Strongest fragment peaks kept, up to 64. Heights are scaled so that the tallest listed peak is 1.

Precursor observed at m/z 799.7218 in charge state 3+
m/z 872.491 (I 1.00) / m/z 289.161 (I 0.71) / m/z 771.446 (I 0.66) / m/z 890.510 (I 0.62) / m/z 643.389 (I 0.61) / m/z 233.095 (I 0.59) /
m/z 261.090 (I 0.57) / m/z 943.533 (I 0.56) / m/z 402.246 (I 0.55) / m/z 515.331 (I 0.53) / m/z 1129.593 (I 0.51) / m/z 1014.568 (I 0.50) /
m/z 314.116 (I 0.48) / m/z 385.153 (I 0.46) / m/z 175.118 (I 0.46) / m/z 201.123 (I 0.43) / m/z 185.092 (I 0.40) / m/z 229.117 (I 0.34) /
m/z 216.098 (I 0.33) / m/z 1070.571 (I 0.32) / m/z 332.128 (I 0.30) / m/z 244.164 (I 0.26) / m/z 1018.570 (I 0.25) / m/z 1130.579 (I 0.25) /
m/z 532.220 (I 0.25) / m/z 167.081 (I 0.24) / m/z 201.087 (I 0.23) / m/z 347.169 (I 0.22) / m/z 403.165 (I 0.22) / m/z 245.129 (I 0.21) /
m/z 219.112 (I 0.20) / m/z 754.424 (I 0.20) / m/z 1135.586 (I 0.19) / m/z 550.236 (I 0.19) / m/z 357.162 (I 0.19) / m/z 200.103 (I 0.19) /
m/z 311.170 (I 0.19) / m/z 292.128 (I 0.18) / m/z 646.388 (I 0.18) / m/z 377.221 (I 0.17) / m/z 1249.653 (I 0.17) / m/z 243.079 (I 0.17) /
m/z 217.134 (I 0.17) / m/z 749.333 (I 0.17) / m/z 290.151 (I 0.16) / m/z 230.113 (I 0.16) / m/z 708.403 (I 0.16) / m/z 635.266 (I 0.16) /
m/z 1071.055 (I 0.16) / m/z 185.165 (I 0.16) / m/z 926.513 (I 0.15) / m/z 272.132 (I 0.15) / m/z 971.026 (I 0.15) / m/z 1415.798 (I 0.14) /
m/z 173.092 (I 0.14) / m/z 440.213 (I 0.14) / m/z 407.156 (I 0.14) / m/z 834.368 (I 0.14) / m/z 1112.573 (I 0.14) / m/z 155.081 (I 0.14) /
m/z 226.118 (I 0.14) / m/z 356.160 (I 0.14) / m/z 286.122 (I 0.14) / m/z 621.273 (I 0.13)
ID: EMAAFAQFGSDLDAATQQLLNR (confident, 99%)
Calculated mass: 2396.1431 Da | Mass error: +0.2 ppm | Backbone bonds with an ion: 16 of 21 | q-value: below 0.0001 | Protein: ATP synthase subunit alpha (atpA, Q5LNN9)
Fragment annotation:
- 175.118: y1
- 289.161: y2
- 402.246: y3
- 515.331: y4
- 643.389: y5
- 771.446: y6
- 872.491: y7
- 943.533: y8
- 1014.568: y9
- 1129.593: y10
- 261.090: b2
- 332.128: b3
- 403.165: b4
- 550.236: b5
- 621.273: b6
- 749.333: b7
- 272.132: y2-NH3
- 754.424: y6-NH3
- 926.513: y8-NH3
- 1112.573: y10-NH3
- 243.079: b2-H2O
- 314.116: b3-H2O
- 385.153: b4-H2O
- 532.220: b5-H2O
- 233.095: a2
- 155.081: int. AT-H2O
- 173.092: int. AT
- 200.103: int. AQ
- 201.123: int. DL-CO
- 219.112: int. AF
- 229.117: int. DL
- 230.113: int. TQ
- 290.151: int. AAF
- 292.128: int. FGS
- 347.169: int. FAQ
- 407.156: int. FGSD

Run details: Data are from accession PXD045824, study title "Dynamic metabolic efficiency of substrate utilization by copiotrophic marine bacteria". Species listed for the study: Alteromonas macleodii and Ruegeria pomeroyi DSS-3. Sample conditions: strain: DSS-3; material: cells; medium: acetate. The peptides come from proteins digested with trypsin. The spectra were recorded on Orbitrap Fusion.